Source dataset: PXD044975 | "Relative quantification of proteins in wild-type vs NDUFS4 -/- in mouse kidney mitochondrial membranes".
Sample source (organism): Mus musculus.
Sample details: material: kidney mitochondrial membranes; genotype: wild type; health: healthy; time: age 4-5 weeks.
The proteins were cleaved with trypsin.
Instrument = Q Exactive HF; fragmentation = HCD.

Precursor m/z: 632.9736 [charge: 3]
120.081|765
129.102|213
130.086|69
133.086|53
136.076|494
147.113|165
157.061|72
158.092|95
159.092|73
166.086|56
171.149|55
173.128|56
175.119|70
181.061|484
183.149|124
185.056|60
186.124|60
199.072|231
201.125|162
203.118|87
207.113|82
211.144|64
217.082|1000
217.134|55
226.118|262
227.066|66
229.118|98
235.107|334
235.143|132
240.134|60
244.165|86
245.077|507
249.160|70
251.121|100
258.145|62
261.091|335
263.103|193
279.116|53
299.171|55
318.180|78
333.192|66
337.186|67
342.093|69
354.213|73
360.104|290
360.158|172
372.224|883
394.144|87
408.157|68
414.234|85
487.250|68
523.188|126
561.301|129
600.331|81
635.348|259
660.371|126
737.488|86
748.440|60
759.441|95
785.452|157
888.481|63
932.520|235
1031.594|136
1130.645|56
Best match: DEDFMEVVFGKLDPQK (secure)
Molecular formula: C85H129N19O28S | Mass error: +0.8 ppm | Cleavages seen: 9 of 15 | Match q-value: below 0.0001 | Termini: one end was not made by the enzyme | Residues the ladder does not order: D1-E2, F4-V7, G10-K11, P14-Q15
Annotation: 147.113 y(1); 372.224 y(3); 487.250 y(4); 600.331 y(5); 785.452 y(7); 932.520 y(8); 1031.594 y(9); 245.077 b(2); 360.104 b(3); 129.102 y(1)-18; 130.086 y(1)-17; 258.145 y(2)-17; 354.213 y(3)-18; 227.066 b(2)-18; 342.093 b(3)-18; 217.082 a(2); 186.124 internal GK; 201.125 internal EV-28; 226.118 internal PQ; 229.118 internal EV; 235.107 internal DF-28; 251.121 internal FM-28; 261.091 internal ME; 263.103 internal DF; 279.116 internal FM; 333.192 internal FGK; 360.158 internal MEV; 394.144 internal DFM; 408.157 internal FME; 414.234 internal GKLD; 523.188 internal EDFM; 120.081 imm. F